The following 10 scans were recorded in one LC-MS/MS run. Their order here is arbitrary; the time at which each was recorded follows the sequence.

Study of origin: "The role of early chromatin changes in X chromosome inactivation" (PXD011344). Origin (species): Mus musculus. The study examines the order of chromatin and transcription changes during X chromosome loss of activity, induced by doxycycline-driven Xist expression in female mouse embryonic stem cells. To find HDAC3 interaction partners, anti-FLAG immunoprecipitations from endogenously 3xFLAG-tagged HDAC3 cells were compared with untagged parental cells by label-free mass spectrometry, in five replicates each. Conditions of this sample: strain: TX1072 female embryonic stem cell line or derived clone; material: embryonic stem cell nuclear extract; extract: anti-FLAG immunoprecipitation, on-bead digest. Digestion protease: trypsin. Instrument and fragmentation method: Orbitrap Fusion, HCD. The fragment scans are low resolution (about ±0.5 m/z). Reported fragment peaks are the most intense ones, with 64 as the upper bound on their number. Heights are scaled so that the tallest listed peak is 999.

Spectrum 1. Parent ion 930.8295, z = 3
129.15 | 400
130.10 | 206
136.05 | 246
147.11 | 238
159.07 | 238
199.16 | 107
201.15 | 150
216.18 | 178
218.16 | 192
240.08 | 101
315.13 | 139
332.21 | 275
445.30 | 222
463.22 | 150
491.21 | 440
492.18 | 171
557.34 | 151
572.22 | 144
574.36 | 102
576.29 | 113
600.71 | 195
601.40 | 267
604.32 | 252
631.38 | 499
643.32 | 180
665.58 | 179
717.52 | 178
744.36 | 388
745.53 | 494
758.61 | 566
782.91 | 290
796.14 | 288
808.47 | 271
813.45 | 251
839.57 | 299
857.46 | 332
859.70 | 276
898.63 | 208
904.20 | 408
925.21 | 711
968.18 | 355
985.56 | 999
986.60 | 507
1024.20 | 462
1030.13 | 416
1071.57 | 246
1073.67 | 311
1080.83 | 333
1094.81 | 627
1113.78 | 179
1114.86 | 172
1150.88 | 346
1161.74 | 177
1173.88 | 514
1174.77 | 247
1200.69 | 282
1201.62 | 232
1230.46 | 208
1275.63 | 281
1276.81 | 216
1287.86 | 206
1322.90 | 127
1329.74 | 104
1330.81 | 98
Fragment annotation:
147.11	y1
218.16	y2
332.21	y3
445.30	y4
574.36	y5
631.38	y6
744.36	y7
857.46	y8
985.56	y10
1113.78	y11
1200.69	y12
600.71	y12++
1329.74	y13
665.58	y13++
758.61	y14++
859.70	y16++
1030.13	y19++
1150.88	y21++
491.21	b4
604.32	b5
1073.67	b9
1275.63	b11
796.14	b13++
839.57	b14++
1024.20	b18++
1080.83	b19++
1173.88	b21++
782.91	b21+++
1230.46	b22++
1322.90	b24++
129.15	y1-H2O
201.15	y2-NH3
315.13	y3-NH3
1071.57	b19-H2O++
463.22	a4
576.29	a5
557.34	y11++ or y5-NH3
925.21	prec-H2O+++
159.07	imm(W)
492.18	b4 M+1
986.60	y10 M+1
1201.62	y12 M+1
1276.81	b11 M+1
1330.81	y13 M+1
Peptide call: [-17.0265]-QIEHLKDLISDWESKGALLGEINAK (very strong, 99%)
Retention time: 104.9 min

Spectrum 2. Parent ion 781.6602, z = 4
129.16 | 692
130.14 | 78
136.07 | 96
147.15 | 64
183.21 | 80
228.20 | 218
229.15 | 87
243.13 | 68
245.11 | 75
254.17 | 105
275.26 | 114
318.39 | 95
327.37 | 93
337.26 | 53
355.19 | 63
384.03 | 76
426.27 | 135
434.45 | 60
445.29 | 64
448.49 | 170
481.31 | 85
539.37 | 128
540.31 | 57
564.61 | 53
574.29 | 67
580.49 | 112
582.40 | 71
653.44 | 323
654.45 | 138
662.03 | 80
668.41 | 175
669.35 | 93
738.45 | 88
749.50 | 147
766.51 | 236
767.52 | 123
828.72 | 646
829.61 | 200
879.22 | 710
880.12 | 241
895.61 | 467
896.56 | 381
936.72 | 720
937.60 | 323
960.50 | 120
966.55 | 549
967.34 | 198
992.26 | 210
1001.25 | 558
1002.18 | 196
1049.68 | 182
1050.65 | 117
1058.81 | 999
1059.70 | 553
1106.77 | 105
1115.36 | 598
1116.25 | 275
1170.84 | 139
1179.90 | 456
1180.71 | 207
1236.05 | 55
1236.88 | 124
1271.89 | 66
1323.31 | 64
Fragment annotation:
147.15	y1
275.26	y2
445.29	y4
574.29	y5
828.72	y15++
879.22	y16++
936.72	y17++
1001.25	y18++
1058.81	y19++
1115.36	y20++
1179.90	y21++
1236.05	y22++
1271.89	y23++
966.55	y27+++
228.20	b2
481.31	b5
582.40	b6
653.44	b7
327.37	b7++
766.51	b8
384.03	b8++
895.61	b9
448.49	b9++
129.16	y1-H2O
992.26	y18-H2O++
1049.68	y19-H2O++
1170.84	y21-H2O++
749.50	b8-NH3 or y13++
136.07	imm(Y)
654.45	b7 M+1
767.52	b8 M+1
Peptide call: KVPGVTAIELDEDTGTFRIYGESAEAVKK (very strong, 99%)
Retention time: 56.9 min

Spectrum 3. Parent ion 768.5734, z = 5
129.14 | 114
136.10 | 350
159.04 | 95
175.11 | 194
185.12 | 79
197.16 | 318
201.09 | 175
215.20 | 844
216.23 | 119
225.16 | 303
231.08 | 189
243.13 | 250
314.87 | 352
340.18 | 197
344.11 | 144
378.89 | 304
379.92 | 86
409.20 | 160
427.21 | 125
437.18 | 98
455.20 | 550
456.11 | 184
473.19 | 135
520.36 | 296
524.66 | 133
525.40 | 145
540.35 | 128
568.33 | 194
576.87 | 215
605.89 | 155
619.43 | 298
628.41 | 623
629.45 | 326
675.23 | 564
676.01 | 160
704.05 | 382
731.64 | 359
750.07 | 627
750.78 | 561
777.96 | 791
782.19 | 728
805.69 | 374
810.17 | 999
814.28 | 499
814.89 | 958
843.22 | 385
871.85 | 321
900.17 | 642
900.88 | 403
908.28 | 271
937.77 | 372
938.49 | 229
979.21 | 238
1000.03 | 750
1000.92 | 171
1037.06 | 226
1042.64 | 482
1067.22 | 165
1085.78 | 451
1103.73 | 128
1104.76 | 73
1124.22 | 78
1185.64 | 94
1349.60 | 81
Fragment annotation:
175.11	y1
520.36	y4
619.43	y5
378.89	y6++
731.64	y12++
908.28	y15++
979.21	y17++
814.28	y21+++
1349.60	y23++
900.17	y23+++
937.77	y24+++
243.13	b2
473.19	b4
225.16	b2-H2O
340.18	b3-H2O
455.20	b4-H2O
568.33	b5-H2O
215.20	a2
843.22	b7 or b13++
136.10	imm(Y)
159.04	imm(W)
456.11	b4-H2O M+1
Peptide call: ELDDLEQWIQEREVVAASHELGQDYEHVTMLR (very strong, 99%)
Retention time: 90.6 min

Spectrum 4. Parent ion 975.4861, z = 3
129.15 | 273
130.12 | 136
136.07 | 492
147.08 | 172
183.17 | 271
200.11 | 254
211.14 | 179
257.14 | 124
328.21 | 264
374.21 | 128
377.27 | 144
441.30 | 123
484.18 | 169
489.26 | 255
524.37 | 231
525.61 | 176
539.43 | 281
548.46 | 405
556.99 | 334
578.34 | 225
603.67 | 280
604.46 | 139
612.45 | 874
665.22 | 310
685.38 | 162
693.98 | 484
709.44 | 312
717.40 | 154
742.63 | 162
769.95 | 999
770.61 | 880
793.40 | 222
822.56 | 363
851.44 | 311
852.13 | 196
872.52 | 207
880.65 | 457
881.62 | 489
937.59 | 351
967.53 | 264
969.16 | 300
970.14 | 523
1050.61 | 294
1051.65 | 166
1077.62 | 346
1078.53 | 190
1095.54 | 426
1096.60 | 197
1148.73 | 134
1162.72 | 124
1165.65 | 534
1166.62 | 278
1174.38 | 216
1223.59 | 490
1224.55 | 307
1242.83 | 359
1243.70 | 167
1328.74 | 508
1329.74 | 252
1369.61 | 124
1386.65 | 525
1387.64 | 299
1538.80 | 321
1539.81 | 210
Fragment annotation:
147.08	y1
377.27	y3
524.37	y4
709.44	y6
822.56	y7
937.59	y8
1050.61	y9
1165.65	y10
1328.74	y11
1538.80	y13
769.95	y13++
851.44	y14++
1174.38	y20++
1242.83	y21++
200.11	b2
328.21	b3
441.30	b4
578.34	b5
793.40	b7
967.53	b9
484.18	b9++
1095.54	b10
548.46	b10++
1223.59	b11
612.45	b11++
1386.65	b12
693.98	b12++
742.63	b13++
880.65	b15++
129.15	y1-H2O
183.17	b2-NH3
1369.61	b12-NH3
136.07	imm(Y)
1051.65	y9 M+1
1096.60	b10 M+1
1166.62	y10 M+1
1224.55	b11 M+1
1329.74	y11 M+1
1387.64	b12 M+1
1539.81	y13 M+1
Peptide call: AQQIHSQSSQQYPLYDLDLGKFTEK (very strong, 99%)
Retention time: 58.0 min

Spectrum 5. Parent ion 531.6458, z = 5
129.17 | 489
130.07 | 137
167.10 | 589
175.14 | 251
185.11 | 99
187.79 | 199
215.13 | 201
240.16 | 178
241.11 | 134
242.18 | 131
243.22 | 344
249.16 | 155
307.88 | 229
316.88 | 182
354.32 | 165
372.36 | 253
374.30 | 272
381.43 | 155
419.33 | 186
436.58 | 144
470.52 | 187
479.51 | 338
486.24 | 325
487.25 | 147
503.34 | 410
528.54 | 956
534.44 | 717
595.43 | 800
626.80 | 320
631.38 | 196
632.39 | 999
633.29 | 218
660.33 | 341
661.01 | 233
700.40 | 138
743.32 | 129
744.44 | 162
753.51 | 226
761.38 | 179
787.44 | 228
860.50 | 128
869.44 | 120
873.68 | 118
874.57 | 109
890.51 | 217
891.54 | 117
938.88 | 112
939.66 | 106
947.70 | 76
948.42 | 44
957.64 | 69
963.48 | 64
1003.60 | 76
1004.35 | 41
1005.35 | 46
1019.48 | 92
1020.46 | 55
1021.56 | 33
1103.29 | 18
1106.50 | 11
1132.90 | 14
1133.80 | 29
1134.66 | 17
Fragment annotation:
175.14	y1
374.30	y3
187.79	y3++
503.34	y4
632.39	y5
316.88	y5++
890.51	y7
1019.48	y8
1133.80	y18++
744.44	y6-NH3
486.24	b4-H2O
381.43	b6++ or y6++
743.32	b6-H2O or y6-H2O
761.38	y6 or b6
891.54	y7 M+1
1020.46	y8 M+1
Peptide call: QMEDEKNSFREQLEEEEEAKR (very strong, 99%)
Retention time: 19.3 min

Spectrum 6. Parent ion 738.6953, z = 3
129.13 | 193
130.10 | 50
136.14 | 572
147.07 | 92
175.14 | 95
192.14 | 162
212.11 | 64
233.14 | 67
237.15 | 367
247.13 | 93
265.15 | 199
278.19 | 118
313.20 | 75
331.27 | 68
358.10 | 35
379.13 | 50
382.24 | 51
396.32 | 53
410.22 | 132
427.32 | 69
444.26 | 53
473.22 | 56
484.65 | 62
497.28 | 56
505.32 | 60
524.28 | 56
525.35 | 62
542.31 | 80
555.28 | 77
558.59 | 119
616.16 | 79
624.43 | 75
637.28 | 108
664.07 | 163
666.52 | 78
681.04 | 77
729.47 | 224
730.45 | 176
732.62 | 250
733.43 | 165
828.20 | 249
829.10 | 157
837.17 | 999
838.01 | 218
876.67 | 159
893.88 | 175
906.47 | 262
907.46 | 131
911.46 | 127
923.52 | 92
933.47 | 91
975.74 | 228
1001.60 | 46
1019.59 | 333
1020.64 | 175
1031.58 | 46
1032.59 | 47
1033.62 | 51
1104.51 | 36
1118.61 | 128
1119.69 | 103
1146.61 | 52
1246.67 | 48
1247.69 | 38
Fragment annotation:
147.07	y1
505.32	y4
396.32	y7++
906.47	y8
1019.59	y9
1118.61	y10
1246.67	y11
681.04	y12++
837.17	y15++
558.59	y15+++
893.88	y16++
975.74	y17++
265.15	b2
542.31	b4
129.13	y1-H2O
1001.60	y9-H2O
247.13	b2-H2O
410.22	b3-H2O
524.28	b4-H2O
525.35	b4-NH3
237.15	a2
136.14	imm(Y)
907.46	y8 M+1
1020.64	y9 M+1
1119.69	y10 M+1
1247.69	y11 M+1
Peptide call: YTYNPNTNQVIDTNATKEK (very strong, 99%)
Retention time: 25.8 min

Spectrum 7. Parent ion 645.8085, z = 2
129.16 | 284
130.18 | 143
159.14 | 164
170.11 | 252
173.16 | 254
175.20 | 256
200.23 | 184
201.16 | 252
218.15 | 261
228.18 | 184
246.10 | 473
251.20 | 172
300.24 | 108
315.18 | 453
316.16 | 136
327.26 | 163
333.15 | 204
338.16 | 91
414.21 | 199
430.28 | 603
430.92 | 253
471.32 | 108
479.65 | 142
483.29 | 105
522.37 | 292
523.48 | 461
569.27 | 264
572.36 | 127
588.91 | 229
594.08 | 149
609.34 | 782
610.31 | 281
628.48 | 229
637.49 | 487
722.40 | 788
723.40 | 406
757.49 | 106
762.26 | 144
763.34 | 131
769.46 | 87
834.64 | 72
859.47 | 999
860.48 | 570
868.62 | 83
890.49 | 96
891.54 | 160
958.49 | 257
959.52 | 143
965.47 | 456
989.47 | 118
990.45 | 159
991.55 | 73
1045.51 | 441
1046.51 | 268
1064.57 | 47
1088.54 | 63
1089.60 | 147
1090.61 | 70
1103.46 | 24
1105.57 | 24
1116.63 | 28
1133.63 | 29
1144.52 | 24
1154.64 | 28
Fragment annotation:
175.20	y1
522.37	y4
609.34	y5
722.40	y6
859.47	y7
430.28	y7++
958.49	y8
1045.51	y9
523.48	y9++
588.91	y10++
246.10	b2
333.15	b3
569.27	b5
769.46	b7
1116.63	b10
228.18	b2-H2O
315.18	b3-H2O
414.21	b4-H2O
218.15	a2
1088.54	a10
610.31	y5 M+1
723.40	y6 M+1
860.48	y7 M+1
959.52	y8 M+1
1046.51	y9 M+1
Peptide call: NMSVHLSPCFR (very strong, 99%)
Retention time: 35.5 min

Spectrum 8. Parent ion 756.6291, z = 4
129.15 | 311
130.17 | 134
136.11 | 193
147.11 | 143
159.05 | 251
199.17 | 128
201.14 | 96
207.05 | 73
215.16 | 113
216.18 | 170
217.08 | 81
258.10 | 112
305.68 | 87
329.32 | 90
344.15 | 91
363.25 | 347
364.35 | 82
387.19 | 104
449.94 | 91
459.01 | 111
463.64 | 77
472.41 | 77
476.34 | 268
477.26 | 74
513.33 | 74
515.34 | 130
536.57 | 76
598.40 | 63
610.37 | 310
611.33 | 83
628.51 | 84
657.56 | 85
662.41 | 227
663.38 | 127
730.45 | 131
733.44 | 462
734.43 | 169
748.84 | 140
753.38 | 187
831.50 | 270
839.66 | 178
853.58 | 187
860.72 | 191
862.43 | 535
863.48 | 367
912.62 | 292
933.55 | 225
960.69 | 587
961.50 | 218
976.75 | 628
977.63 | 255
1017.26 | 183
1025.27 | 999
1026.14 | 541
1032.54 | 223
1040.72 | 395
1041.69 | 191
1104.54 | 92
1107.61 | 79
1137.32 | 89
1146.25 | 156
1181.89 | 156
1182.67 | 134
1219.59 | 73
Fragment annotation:
147.11	y1
363.25	y3
476.34	y4
662.41	y5
733.44	y6
862.43	y7
1104.54	y9
1219.59	y10
610.37	y10++
912.62	y15++
976.75	y16++
1040.72	y17++
216.18	b2
329.32	b3
515.34	b5
730.45	b7
831.50	b8
853.58	b15++
960.69	b17++
1025.27	b18++
1146.25	b20++
1181.89	b21++
129.15	y1-H2O
199.17	b2-NH3
1137.32	b20-H2O++
258.10	b5++ or y2-H2O
159.05	imm(W)
364.35	y3 M+1
477.26	y4 M+1
663.38	y5 M+1
734.43	y6 M+1
863.48	y7 M+1
Peptide call: SKLGESQTLQQFSRDVDEIEAWISEK (very strong, 99%)
Retention time: 96.5 min

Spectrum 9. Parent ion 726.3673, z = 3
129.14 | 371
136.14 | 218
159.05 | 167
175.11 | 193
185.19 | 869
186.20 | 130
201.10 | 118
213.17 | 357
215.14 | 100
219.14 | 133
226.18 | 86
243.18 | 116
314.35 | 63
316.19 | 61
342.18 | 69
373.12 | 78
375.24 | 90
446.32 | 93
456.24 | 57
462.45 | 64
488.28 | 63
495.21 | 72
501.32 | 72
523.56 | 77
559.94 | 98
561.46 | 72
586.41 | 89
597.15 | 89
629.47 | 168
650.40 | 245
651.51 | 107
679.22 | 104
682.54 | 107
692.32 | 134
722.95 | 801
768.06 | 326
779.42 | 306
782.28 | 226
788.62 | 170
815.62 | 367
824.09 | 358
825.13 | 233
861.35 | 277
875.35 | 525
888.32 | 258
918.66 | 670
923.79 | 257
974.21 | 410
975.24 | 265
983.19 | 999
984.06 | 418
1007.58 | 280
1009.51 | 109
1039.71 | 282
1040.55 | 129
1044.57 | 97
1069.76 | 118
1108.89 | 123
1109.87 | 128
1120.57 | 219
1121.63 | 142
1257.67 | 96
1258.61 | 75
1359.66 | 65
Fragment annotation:
175.11	y1
375.24	y3
446.32	y4
650.40	y6
779.42	y7
1007.58	y9
1120.57	y10
1257.67	y11
629.47	y11++
861.35	y15++
918.66	y16++
983.19	y17++
1039.71	y18++
213.17	b2
342.18	b3
456.24	b4
495.21	y9-H2O++
974.21	y17-H2O++
185.19	a2
314.35	a3
651.51	y6 M+1
1121.63	y10 M+1
1258.61	y11 M+1
Peptide call: VLENFDTTHLEVEGFASLR (very strong, 99%)
Retention time: 78.3 min

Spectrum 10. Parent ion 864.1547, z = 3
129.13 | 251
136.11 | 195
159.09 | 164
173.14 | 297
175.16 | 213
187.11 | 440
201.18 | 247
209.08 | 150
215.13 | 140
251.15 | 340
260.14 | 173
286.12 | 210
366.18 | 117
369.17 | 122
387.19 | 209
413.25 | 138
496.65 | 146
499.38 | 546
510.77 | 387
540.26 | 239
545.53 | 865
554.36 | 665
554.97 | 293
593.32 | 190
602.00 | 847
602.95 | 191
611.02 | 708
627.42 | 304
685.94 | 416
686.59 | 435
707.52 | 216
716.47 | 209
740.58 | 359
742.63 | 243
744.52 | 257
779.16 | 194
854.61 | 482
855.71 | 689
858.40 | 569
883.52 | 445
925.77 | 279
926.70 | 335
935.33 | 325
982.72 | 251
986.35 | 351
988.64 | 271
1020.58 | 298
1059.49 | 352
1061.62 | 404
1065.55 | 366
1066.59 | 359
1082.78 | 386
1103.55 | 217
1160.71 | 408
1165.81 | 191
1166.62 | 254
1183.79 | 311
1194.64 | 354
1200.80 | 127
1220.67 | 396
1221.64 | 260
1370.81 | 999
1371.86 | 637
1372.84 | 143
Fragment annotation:
175.16	y1
499.38	y4
627.42	y5
740.58	y6
1103.55	y9
1160.71	y10
1370.81	y12
685.94	y12++
742.63	y13++
854.61	y15++
883.52	b7
1020.58	b8
510.77	b8++
554.36	b9++
1220.67	b10
611.02	b10++
744.52	b13++
496.65	b13+++
982.72	b17++
286.12	y2-NH3
779.16	b14-H2O++
858.40	prec-H2O+++
136.11	imm(Y)
1221.64	b10 M+1
1371.86	y12 M+1
Peptide call: DRQELLQHSLPLGSYLLKPVQR (very strong, 99%)
Retention time: 62.8 min